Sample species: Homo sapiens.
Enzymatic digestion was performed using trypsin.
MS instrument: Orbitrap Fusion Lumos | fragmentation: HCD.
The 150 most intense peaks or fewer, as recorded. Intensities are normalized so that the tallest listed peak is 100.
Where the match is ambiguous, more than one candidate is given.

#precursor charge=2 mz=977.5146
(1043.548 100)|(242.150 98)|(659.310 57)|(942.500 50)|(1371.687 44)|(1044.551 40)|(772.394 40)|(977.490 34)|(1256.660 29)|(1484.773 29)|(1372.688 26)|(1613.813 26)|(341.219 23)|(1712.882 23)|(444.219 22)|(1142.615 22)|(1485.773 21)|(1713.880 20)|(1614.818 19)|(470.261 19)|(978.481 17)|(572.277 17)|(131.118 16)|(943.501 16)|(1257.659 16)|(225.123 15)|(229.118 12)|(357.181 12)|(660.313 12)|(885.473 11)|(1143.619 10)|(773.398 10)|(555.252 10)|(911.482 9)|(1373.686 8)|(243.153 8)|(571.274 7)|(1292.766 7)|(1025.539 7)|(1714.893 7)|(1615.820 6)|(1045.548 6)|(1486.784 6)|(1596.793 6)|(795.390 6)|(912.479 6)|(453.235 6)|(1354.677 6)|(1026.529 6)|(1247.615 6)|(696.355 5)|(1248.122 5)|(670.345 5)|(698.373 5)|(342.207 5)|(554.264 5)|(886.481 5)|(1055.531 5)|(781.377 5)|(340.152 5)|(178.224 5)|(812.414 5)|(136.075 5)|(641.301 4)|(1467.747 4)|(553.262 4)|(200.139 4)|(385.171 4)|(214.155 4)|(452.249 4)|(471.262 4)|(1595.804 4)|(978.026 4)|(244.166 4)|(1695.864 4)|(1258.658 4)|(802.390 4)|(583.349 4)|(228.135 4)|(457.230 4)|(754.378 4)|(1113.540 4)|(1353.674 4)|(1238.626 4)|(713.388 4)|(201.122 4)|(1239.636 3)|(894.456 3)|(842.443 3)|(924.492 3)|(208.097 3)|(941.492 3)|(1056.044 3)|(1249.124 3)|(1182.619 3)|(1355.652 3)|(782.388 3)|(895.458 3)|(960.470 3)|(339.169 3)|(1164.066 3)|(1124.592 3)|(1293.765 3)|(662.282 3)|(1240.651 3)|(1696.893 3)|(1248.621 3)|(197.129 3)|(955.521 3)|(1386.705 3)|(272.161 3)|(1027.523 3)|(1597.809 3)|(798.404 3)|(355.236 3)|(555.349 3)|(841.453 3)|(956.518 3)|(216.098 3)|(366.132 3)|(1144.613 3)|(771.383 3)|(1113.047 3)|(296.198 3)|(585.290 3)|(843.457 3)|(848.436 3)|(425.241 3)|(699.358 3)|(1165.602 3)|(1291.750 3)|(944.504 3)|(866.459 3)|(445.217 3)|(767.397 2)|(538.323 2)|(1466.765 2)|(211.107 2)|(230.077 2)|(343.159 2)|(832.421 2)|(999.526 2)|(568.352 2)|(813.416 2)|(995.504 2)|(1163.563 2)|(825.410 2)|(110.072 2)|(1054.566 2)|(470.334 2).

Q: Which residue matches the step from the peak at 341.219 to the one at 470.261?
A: The residue mass of glutamate (E) is 129.043, which matches the gap of 129.042.

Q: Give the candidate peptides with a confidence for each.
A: LQVELDNVTGLLSQSDSK[+8.0142], almost certain, 99%

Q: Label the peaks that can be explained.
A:
y_10	1043.548
b_2	242.150
y_6	659.310
y_9	942.500
y_13	1371.687
y_10 M+1	1044.551
y_7	772.394
y_12	1256.660
y_14	1484.773
y_13 M+1	1372.688
y_15	1613.813
b_3	341.219
b_16	1712.882
y_4	444.219
y_11	1142.615
y_14 M+1	1485.773
b_16 M+1	1713.880
y_15 M+1	1614.818
b_4	470.261
y_5	572.277
y_9 M+1	943.501
y_12 M+1	1257.659
b_2-NH3	225.123
VE internal	229.118
y_6 M+1	660.313
y_8	885.473
y_11 M+1	1143.619
y_7 M+1	773.398
y_5-NH3	555.252
b_8	911.482
y_13 M+2	1373.686
b_2 M+1	243.153
y_10-H2O	1025.539
b_16 M+2	1714.893
y_15 M+2	1615.820
y_10 M+2	1045.548
y_14 M+2	1486.784
y_15-NH3	1596.793
b_7-NH3	795.390
b_8 M+1	912.479
b_4-NH3	453.235
y_13-H2O M+1	1354.677
y_10-NH3	1026.529
b_6	698.373
y_5-H2O	554.264
y_8 M+1	886.481
b_7	812.414
y_6-H2O	641.301
y_14-NH3	1467.747
QV-CO internal	200.139
a_2	214.155
b_4-H2O	452.249
b_4 M+1	471.262
y_15-H2O	1595.804
y_12 M+2	1258.658
b_5	583.349
QV internal	228.135
VELD internal	457.230
y_7-H2O	754.378
y_13-H2O	1353.674
VT internal	201.122
b_8-NH3	894.456
y_9-H2O	924.492
b_8-NH3 M+1	895.458
TGL internal	272.161
y_15-NH3 M+1	1597.809
y_15-H2O++	798.404
a_5	555.349
SQ internal	216.098
y_11 M+2	1144.613
y_16-NH3++	848.436
b_11-NH3	1165.602
y_9 M+2	944.504
y_14-H2O	1466.765
VE-H2O internal	211.107
DN internal	230.077
LDN internal	343.159
b_7 M+1	813.416
b_9-NH3	995.504